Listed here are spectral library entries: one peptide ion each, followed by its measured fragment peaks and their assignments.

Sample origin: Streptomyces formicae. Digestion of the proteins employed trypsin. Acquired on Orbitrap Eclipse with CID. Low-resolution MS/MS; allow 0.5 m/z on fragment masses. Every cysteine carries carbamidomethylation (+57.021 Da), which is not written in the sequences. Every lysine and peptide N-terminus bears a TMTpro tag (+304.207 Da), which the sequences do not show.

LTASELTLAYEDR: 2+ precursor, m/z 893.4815
1632.8 [6.8]; 1631.8 [51.7]
1630.8 [60.6]; 1629.8 [38.7]
1628.8 [57.2]; 1627.8 [28.4]
1626.9 [26.9]; 1625.8 [66.2]
1624.8 [26.5]; 1613.8 [5.4]
1612.8 [8.0] b12 M+1; 1611.9 [49.9] b12
1556.8 [14.7]; 1553.8 [6.5]
1496.9 [16.3] b11; 1481.8 [9.4]
1369.7 [16.9] y12 M+1; 1368.7 [100.0] y12
1367.8 [6.6] b10; 1350.6 [5.6] y12-H2O
1268.6 [6.9] y11 M+1; 1267.6 [35.4] y11
1205.6 [4.8] b9 M+1; 1204.7 [28.4] b9
1197.6 [6.9] y10 M+1; 1196.5 [35.4] y10
1133.7 [11.5] b8; 1115.7 [16.7] b8-H2O
1109.5 [10.4] y9; 1020.6 [19.8] b7
1002.6 [8.8] b7-H2O; 981.3 [6.2] y8 M+1
980.5 [22.1] y8; 919.6 [21.2] b6
884.5 [28.4] prec-H2O(2+); 878.5 [4.5]
875.8 [10.6]; 875.4 [14.1]
871.4 [15.9]; 867.4 [34.7] y7
865.5 [4.7]; 863.5 [5.6]
862.4 [6.8]; 858.8 [12.7]
858.3 [6.8]; 852.4 [5.2]
848.9 [5.8]; 841.4 [4.9]
840.8 [6.4]; 806.5 [28.6] b5
778.4 [7.9] a5; 766.4 [9.5] y6
677.4 [7.2] b4; 653.3 [15.4] y5
590.4 [15.4] b3; 582.3 [9.4] y4
565.3 [5.6] y4-NH3; 558.4 [8.2]
519.4 [15.0] b2; 501.7 [8.6]
418.3 [32.2] b1; 390.3 [11.5] a1
305.2 [4.9]; 290.1 [6.7] y2
Probability: 99%